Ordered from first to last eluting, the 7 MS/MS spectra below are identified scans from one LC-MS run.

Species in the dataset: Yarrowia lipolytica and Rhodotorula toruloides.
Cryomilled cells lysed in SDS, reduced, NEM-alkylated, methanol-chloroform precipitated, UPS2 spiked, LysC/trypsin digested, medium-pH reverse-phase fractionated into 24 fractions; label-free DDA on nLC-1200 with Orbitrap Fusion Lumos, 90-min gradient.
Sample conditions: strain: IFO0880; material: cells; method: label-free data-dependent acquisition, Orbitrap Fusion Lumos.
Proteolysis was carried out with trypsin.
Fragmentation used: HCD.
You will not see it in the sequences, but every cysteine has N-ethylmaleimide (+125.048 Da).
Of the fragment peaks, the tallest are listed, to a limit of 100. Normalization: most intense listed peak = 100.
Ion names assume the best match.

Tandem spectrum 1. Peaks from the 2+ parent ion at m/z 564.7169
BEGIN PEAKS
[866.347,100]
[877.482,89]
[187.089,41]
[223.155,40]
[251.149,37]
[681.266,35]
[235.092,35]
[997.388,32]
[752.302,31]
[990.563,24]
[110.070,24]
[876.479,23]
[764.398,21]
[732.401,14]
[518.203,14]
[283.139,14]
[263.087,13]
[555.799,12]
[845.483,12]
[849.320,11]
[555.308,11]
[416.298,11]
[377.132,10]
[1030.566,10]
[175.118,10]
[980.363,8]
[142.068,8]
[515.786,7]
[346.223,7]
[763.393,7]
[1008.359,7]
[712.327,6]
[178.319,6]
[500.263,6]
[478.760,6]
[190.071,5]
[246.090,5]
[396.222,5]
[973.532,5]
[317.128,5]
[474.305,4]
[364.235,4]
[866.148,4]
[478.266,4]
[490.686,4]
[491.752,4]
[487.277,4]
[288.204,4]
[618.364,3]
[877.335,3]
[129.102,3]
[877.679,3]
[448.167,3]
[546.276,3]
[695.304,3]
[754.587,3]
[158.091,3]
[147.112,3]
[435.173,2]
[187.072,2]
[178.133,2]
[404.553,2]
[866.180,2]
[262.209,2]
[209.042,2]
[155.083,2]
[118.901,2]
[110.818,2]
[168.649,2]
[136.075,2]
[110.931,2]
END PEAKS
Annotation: 175.118 is y1 +R; 518.203 is y3 +CD; 681.266 is y4 +Y; 752.302 is y5 +A; 866.347 is y6 +N; 997.388 is y7 +M; 263.087 is b2 +MM; 377.132 is b3 +N; 448.167 is b4 +A; 158.091 is y1-NH3; 849.320 is y6-NH3; 980.363 is y7-NH3; 490.686 is y7-NH3++; 235.092 is a2; 317.128 is int. MNA; 136.075 is imm. Y
Suggested sequence: MMNAYCDR (99%)
PTMs: only the fixed ones; Calculated mass: 1127.4198 Da; Precursor mass error: -0.5 ppm; Backbone bonds with an ion: 6 of 7
Likely interfering peptide: HILSSDVISR (2+, m/z 563.81): 251.149 is b2; 364.235 is b3; 474.305 is y4; 763.393 is y7; 876.479 is y8

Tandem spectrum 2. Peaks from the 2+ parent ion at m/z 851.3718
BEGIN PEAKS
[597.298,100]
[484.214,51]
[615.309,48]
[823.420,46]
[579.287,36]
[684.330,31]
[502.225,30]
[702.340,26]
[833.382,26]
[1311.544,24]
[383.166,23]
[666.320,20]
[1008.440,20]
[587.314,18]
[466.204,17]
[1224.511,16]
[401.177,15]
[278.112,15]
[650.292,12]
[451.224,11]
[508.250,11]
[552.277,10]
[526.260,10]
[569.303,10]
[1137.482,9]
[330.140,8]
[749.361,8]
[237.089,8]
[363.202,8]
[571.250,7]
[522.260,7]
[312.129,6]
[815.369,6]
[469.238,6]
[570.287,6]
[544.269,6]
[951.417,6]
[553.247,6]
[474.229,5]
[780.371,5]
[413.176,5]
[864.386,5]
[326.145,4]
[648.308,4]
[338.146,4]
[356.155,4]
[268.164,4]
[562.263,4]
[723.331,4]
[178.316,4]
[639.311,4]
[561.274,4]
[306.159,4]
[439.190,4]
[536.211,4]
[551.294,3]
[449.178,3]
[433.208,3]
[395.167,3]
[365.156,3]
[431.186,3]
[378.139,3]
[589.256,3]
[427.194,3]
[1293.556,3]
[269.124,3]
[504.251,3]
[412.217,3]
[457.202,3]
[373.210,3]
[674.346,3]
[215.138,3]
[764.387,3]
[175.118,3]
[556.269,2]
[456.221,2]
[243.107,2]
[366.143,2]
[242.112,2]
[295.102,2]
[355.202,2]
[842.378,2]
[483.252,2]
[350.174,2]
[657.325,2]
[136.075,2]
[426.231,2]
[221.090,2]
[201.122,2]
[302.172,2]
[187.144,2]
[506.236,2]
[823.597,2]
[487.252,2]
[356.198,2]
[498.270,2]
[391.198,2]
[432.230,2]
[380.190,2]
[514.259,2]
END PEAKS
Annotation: 175.118 is y1 +R; 306.159 is y2 +M; 506.236 is y4 +AE; 650.292 is y6 +GS; 749.361 is y7 +V; 864.386 is y8 +D; 951.417 is y9 +S; 1008.440 is y10 +G; 1137.482 is y11 +E; 1224.511 is y12 +S; 1311.544 is y13 +S; 221.090 is b2 +YG; 278.112 is b3 +G; 391.198 is b4 +L; 363.202 is a4; 136.075 is imm. Y
Suggested sequence: YGGLSSEGSDVGSAEMR (90%)
PTMs: none; Calculated mass: 1700.7312 Da; Precursor mass error: -1.3 ppm; Backbone bonds with an ion: 13 of 16

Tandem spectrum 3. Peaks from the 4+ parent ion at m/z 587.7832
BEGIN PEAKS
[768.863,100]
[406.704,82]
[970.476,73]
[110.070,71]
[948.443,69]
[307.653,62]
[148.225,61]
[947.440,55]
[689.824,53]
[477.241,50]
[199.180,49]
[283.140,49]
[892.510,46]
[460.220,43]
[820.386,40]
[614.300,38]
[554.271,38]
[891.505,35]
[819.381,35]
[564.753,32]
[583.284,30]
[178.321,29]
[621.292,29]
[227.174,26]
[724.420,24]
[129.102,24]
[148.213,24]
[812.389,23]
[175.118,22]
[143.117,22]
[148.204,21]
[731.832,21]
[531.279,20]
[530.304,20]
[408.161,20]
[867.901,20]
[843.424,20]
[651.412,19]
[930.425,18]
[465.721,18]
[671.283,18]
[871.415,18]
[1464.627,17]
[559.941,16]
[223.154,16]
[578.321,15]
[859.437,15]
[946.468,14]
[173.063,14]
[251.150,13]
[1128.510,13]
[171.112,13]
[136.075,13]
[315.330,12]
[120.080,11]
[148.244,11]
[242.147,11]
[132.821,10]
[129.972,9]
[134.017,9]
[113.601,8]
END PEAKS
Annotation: 175.118 is y1 +R; 477.241 is y5; 614.300 is y6 +H; 307.653 is y6++; 812.389 is y8 +PT; 406.704 is y8++; 1128.510 is y11 +SND; 564.753 is y11++; 621.292 is y12++ +L; 689.824 is y13++ +H; 460.220 is y13+++; 559.941 is y16+++ +SLV; 671.283 is b5; 871.415 is b7 +SL; 970.476 is b8 +V; 554.271 is b9++ +H; 768.863 is b13++; 867.901 is b15++ +PT; 583.284 is precursor-H2O++++; 223.154 is int. HL-CO; 251.150 is int. HL; 110.070 is imm. H; 120.080 is imm. F
Suggested sequence: HRDFDSLVHLSNDPTHGSASR (90%)
PTMs: none; Calculated mass: 2347.1054 Da; Precursor mass error: -0.7 ppm; Backbone bonds with an ion: 9 of 20

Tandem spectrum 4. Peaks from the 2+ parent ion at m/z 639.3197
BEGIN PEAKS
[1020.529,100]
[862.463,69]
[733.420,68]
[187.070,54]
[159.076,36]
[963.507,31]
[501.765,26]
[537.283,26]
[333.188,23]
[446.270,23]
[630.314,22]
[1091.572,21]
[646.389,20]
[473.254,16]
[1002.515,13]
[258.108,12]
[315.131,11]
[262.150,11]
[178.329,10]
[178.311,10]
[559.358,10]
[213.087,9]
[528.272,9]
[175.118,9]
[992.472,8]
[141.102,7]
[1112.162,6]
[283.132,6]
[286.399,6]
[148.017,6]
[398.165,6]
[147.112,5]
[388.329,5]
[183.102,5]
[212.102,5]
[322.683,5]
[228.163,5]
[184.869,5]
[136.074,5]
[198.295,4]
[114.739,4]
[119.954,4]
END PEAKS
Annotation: 175.118 is y1 +R; 262.150 is y2 +S; 333.188 is y3 +A; 446.270 is y4 +L; 559.358 is y5 +L; 646.389 is y6 +S; 733.420 is y7 +S; 862.463 is y8 +E; 963.507 is y9 +T; 1020.529 is y10 +G; 1091.572 is y11 +A; 187.070 is b2 +DA; 258.108 is b3 +A; 315.131 is b4 +G; 473.254 is y9-H2O++; 1002.515 is y10-H2O; 501.765 is y10-H2O++; 537.283 is y11-H2O++; 398.165 is b5-H2O; 159.076 is a2; 630.314 is precursor-H2O++
Suggested sequence: DAAGTESSLLASR (99%)
PTMs: none; Calculated mass: 1276.6259 Da; Precursor mass error: -0.8 ppm; Backbone bonds with an ion: 11 of 12

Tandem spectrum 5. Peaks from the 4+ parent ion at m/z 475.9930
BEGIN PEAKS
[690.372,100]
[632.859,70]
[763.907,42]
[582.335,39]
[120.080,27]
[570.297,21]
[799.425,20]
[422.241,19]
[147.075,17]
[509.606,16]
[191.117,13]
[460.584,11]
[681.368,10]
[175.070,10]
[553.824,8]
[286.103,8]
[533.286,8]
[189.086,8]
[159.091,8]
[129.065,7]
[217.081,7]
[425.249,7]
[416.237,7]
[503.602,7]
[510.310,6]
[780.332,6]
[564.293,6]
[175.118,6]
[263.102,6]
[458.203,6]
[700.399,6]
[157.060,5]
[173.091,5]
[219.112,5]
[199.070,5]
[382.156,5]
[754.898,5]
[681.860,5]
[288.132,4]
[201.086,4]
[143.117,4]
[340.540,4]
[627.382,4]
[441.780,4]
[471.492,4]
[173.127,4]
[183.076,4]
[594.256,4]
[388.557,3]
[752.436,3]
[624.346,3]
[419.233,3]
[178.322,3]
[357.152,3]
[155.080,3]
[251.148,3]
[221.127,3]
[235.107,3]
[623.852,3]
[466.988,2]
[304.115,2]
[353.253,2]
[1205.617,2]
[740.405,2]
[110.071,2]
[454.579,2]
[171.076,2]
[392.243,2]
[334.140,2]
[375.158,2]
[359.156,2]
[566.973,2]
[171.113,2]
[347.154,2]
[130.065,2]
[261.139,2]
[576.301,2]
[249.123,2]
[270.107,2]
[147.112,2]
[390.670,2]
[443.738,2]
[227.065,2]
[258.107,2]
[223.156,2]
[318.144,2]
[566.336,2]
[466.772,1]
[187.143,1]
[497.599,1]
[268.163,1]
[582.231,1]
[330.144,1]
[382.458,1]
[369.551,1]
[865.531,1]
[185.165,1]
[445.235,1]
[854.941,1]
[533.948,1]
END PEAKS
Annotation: 175.118 is y1 +R; 627.382 is y5; 392.243 is y6++ +R; 441.780 is y7++ +V; 510.310 is y8++ +H; 340.540 is y8+++; 553.824 is y9++ +S; 369.551 is y9+++; 582.335 is y10++ +G; 388.557 is y10+++; 632.859 is y11++ +T; 422.241 is y11+++; 690.372 is y12++ +D; 460.584 is y12+++; 763.907 is y13++ +F; 509.606 is y13+++; 799.425 is y14++ +A; 533.286 is y14+++; 576.301 is y15+++ +E; 175.070 is b2 +SS; 304.115 is b3 +E; 865.531 is y7-NH3; 623.852 is y11-H2O++; 624.346 is y11-NH3++; 681.368 is y12-H2O++; 681.860 is y12-NH3++; 754.898 is y13-H2O++; 854.941 is y15-H2O++; 157.060 is b2-H2O; 286.103 is b3-H2O; 147.075 is a2; 471.492 is precursor-H2O++++; 173.091 is int. EA-CO; 183.076 is int. EA-H2O; 189.086 is int. SE-CO; 191.117 is int. AF-CO; 199.070 is int. SE-H2O; 201.086 is int. EA; 217.081 is int. SE; 219.112 is int. AF; 235.107 is int. FD-CO; 263.102 is int. FD; 334.140 is int. AFD; 110.071 is imm. H; 120.080 is imm. F
Suggested sequence: SSEAFDTGSHVRPLLER (99%)
PTMs: none; Calculated mass: 1899.9439 Da; Precursor mass error: -0.5 ppm; Backbone bonds with an ion: 12 of 16

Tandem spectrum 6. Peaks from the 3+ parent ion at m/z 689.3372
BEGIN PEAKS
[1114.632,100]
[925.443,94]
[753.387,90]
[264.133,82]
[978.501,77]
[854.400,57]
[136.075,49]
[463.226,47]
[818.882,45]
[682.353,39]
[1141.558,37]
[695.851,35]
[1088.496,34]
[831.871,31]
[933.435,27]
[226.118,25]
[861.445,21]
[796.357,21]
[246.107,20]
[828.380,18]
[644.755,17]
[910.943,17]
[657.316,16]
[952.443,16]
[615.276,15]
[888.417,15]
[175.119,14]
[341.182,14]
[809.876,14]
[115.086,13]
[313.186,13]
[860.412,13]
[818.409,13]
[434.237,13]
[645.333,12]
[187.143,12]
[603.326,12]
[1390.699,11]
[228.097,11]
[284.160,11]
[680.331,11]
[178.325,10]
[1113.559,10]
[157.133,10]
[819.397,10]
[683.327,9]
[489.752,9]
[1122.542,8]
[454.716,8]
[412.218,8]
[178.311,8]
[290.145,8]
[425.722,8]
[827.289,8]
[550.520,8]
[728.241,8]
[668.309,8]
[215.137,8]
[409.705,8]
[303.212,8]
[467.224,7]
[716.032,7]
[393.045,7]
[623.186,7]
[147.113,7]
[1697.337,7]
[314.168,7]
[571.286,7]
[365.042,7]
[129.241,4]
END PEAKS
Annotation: 147.113 is y1 +K; 615.276 is y5; 828.380 is y7 +NV; 925.443 is y8 +P; 463.226 is y8++; 1088.496 is y9 +Y; 657.316 is y11++ +PQ; 682.353 is b6; 753.387 is b7 +A; 425.722 is b8++ +P; 978.501 is b9 +Q; 489.752 is b9++; 1141.558 is b10 +Y; 571.286 is b10++; 861.445 is y8-CH4SO; 454.716 is y8-NH3++; 668.309 is b12-NH3++; 1113.559 is a10; 683.327 is precursor-H2O+++; 314.168 is int. AIE; 136.075 is imm. Y
Suggested sequence: RPAIEDAPQYPNVYM(ox)ASK (90%)
PTMs: oxidation on M15; Calculated mass: 2064.9939 Da; Precursor mass error: -2.0 ppm; Backbone bonds with an ion: 8 of 17

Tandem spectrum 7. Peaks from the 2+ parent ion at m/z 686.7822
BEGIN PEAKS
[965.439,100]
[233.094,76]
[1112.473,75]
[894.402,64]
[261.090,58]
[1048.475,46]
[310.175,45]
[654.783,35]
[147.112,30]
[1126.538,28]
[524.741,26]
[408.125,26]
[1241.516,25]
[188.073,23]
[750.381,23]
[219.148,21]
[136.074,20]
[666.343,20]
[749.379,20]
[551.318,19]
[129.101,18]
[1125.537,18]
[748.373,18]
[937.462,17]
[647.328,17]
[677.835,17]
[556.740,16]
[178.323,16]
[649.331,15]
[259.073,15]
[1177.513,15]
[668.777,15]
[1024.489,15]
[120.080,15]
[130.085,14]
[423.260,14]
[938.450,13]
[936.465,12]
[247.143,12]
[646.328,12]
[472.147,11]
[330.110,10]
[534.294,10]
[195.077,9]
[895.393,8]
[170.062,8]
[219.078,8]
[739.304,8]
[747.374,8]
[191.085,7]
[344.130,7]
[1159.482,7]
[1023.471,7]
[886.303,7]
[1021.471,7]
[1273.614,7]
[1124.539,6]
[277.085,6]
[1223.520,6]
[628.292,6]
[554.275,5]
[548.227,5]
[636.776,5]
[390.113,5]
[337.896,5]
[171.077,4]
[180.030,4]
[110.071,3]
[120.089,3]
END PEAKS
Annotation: 147.112 is y1 +K; 310.175 is y2 +Y; 423.260 is y3 +L; 551.318 is y4 +Q; 666.343 is y5 +D; 894.402 is y6 +C; 965.439 is y7 +A; 1112.473 is y8 +M(ox); 556.740 is y8++; 1241.516 is y9 +E; 261.090 is b2 +ME; 408.125 is b3 +M(ox); 129.101 is y1-H2O; 130.085 is y1-NH3; 534.294 is y4-NH3; 1048.475 is y8-CH4SO; 524.741 is y8-CH4SO++; 548.227 is y8-NH3++; 1177.513 is y9-CH4SO; 344.130 is b3-CH4SO; 390.113 is b3-H2O; 886.303 is b7-CH4SO; 233.094 is a2; 654.783 is precursor-CH4SO++; 191.085 is int. M(ox)A-CO; 219.078 is int. M(ox)A; 259.073 is int. EM(ox)-H2O; 277.085 is int. EM(ox); 472.147 is int. CDQ; 136.074 is imm. Y
Suggested sequence: MEM(ox)ACDQLYK (99%)
PTMs: oxidation on M3; Calculated mass: 1371.5509 Da; Precursor mass error: -0.8 ppm; Backbone bonds with an ion: 9 of 9